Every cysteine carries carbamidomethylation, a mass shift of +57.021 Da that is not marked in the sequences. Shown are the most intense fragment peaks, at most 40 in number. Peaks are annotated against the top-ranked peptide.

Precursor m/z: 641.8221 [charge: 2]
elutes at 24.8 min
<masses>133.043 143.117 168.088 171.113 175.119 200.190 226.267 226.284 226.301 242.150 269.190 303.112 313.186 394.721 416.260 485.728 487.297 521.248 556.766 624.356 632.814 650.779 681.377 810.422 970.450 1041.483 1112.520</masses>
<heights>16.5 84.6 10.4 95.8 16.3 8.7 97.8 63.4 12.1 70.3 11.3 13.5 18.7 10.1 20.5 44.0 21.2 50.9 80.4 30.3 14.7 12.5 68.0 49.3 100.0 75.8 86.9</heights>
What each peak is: y1 +R (175.119), y4 +GAI (416.260), y5 +A (487.297), y6 +H (624.356), y7 +G (681.377), y8 +E (810.422), y9 +C (970.450), y9 2+ (485.728), y10 +A (1041.483), y10 2+ (521.248), y11 +A (1112.520), y11 2+ (556.766), b2 +AV (171.113), b3 +A (242.150), b4 +A (313.186), a2 (143.117), precursor-H2O 2+ (632.814), AAC internal (303.112), imm. C(cam) (133.043)
Best match: AVAACEGHAGAIR 99%
Elemental formula: C52H87N19O17S
Explained intensity: 81%
Backbone bonds with an ion: 9 of 12
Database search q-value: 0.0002
Protein's organism: Chlamydomonas reinhardtii

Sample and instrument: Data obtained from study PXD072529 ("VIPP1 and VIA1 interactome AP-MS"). The study covers Synechocystis sp. PCC 6803 and Chlamydomonas reinhardtii. Digitonin lysis, anti-VIPP1 (Protein A Dynabeads) or anti-FLAG M2 immunoprecipitation, SDS-PAGE, in-gel reduction, alkylation and trypsin digestion; nano-LC C18 with Orbitrap Exploris 480 FAIMS DDA or Orbitrap Astral DIA. Sample details: extract: co-immunoprecipitation eluate, in-gel trypsin digest. Proteins were subjected to digestion with trypsin. How were the ions fragmented? By HCD.